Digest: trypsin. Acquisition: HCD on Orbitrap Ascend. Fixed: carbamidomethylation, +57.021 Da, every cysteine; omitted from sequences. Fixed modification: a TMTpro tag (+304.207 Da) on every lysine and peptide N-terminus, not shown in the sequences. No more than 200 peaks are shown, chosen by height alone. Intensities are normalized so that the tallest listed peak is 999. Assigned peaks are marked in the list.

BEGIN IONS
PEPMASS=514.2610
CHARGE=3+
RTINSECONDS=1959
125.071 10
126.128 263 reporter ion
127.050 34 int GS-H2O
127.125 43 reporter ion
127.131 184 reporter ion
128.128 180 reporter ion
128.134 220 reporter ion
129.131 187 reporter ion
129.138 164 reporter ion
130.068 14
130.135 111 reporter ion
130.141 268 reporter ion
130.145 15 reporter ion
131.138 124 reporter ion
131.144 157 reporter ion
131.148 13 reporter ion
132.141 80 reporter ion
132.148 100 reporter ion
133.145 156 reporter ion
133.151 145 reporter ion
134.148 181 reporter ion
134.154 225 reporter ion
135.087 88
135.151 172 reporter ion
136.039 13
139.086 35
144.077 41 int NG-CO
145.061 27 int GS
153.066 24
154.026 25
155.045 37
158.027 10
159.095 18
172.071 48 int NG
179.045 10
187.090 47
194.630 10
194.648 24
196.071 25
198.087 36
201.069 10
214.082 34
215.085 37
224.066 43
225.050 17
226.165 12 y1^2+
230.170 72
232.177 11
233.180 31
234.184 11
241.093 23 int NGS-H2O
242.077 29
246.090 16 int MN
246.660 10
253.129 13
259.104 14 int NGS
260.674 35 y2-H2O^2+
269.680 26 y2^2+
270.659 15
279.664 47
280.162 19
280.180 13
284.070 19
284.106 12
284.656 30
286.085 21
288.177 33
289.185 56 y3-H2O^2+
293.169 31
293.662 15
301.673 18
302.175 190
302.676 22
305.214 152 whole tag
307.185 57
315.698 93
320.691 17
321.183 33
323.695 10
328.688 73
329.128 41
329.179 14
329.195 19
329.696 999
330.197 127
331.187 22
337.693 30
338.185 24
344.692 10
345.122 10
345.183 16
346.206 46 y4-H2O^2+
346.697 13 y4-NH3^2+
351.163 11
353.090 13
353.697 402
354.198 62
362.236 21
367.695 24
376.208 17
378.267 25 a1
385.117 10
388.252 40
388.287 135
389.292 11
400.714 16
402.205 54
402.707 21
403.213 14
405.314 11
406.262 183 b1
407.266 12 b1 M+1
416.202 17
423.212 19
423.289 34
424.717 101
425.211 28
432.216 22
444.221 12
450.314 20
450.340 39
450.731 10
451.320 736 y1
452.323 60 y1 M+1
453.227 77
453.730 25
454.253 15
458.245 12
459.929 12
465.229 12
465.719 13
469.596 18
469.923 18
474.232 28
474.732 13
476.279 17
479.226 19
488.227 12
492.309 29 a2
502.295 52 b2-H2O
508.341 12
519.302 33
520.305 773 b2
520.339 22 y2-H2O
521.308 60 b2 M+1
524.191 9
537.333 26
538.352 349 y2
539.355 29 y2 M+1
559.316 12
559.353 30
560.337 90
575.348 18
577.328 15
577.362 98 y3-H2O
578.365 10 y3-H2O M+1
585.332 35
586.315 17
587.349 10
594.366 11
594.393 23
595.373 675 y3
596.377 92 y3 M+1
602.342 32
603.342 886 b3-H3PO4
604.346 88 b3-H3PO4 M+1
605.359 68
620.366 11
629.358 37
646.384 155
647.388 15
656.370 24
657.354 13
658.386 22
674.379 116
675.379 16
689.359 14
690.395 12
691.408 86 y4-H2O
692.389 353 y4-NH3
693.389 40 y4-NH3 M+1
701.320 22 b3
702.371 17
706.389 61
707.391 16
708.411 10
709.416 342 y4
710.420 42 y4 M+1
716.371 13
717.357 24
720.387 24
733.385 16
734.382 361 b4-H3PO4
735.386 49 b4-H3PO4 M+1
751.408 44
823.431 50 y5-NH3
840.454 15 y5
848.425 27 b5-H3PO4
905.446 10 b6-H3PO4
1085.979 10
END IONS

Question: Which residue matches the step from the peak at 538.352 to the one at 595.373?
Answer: The residue matching the gap of 57.021 is glycine (G), residue mass 57.021.

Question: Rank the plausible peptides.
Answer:
- TNT[Phospho]MNGSK [99%]

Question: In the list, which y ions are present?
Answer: y1, y2, y3, y4 and y5.

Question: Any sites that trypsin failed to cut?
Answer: Missed cleavages: none.

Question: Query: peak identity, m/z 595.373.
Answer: The identity of the m/z 595.373 peak is y3: the last 3 residues (GSK), charge 1+.